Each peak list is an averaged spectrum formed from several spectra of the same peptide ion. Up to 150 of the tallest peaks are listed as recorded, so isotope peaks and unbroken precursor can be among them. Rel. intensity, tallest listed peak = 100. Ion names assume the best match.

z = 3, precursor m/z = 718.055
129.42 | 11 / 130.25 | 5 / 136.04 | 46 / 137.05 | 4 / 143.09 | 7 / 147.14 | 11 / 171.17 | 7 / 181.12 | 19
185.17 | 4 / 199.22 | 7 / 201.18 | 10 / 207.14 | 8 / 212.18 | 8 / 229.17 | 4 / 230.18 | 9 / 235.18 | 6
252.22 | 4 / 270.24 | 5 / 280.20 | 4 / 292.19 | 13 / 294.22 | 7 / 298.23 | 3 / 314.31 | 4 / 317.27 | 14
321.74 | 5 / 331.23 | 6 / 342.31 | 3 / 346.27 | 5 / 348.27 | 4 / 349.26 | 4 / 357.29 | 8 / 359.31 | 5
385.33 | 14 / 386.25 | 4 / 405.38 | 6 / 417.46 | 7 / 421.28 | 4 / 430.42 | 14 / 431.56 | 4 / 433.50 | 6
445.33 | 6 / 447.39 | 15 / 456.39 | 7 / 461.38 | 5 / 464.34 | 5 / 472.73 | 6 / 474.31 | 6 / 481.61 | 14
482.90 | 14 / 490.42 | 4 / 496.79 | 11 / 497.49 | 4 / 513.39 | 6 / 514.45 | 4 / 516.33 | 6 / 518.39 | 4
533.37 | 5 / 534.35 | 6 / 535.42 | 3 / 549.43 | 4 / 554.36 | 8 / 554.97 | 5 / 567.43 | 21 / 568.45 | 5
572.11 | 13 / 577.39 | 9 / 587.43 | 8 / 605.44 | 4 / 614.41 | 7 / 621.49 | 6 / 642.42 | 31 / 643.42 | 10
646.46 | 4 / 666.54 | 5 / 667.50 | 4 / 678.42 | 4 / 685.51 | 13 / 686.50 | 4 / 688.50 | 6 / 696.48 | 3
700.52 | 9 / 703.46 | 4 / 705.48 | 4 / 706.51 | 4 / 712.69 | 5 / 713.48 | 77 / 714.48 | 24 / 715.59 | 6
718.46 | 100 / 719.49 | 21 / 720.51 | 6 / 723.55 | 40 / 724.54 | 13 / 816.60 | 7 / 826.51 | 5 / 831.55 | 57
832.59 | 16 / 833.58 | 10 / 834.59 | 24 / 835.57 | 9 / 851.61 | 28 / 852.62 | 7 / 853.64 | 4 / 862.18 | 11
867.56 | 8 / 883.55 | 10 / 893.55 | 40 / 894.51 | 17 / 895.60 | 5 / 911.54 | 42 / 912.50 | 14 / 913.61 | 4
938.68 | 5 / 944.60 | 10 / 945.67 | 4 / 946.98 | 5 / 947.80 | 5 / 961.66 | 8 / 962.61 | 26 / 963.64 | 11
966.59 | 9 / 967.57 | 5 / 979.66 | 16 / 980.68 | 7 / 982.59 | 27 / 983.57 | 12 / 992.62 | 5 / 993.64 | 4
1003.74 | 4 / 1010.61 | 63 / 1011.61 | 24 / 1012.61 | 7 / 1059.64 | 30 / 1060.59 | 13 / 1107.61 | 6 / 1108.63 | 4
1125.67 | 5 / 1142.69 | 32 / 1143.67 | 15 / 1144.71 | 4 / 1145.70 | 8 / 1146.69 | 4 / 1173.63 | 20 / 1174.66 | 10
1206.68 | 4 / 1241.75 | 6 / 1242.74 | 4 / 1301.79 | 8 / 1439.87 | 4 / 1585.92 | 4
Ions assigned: {"147.14": "y1 +K", "317.27": "y3 +GI", "430.42": "y4 +I", "567.43": "y5 +H", "666.54": "y6 +V", "723.55": "y7 +G", "851.61": "y8 +Q", "979.66": "y9 +Q", "490.42": "y9++", "1142.69": "y10 +Y", "572.11": "y10++", "1241.75": "y11 +V", "621.49": "y11++", "1439.87": "y13 +PT", "270.24": "b2 +RL", "385.33": "b3 +D", "513.39": "b4 +Q", "642.42": "b5 +E", "713.48": "b6 +A", "911.54": "b8 +PT", "456.39": "b8++", "1010.61": "b9 +V", "1173.63": "b10 +Y", "587.43": "b10++", "1301.79": "b11 +Q", "1585.92": "b14 +QGV", "862.18": "b15++ +H", "1003.74": "b18++ +IGI", "549.43": "y5-H2O", "705.48": "y7-H2O", "834.59": "y8-NH3", "1125.67": "y10-NH3", "252.22": "b2-H2O", "696.48": "b6-NH3", "893.55": "b8-H2O", "992.62": "b9-H2O", "496.79": "b9-H2O++", "614.41": "a5", "883.55": "a8", "136.04": "imm. Y", "386.25": "b3 13C", "431.56": "y4 13C", "568.45": "y5 13C", "643.42": "b5 13C", "714.48": "b6 13C", "724.54": "y7 13C", "835.57": "y8-NH3 13C", "852.62": "y8 13C", "912.50": "b8 13C", "980.68": "y9 13C", "993.64": "b9-H2O 13C", "1011.61": "b9 13C", "1143.67": "y10 13C", "1174.66": "b10 13C", "1242.74": "y11 13C"}
Peptide: RLDQEAPTVYQQGVHIGIK
Probability: 99%
Theoretical neutral mass: 2151.1437 Da
Bonds covered: 15 of 18

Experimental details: The sample under study is from Zea mays. Fragmented by HCD. The fragment scans are low resolution (about ±0.5 m/z).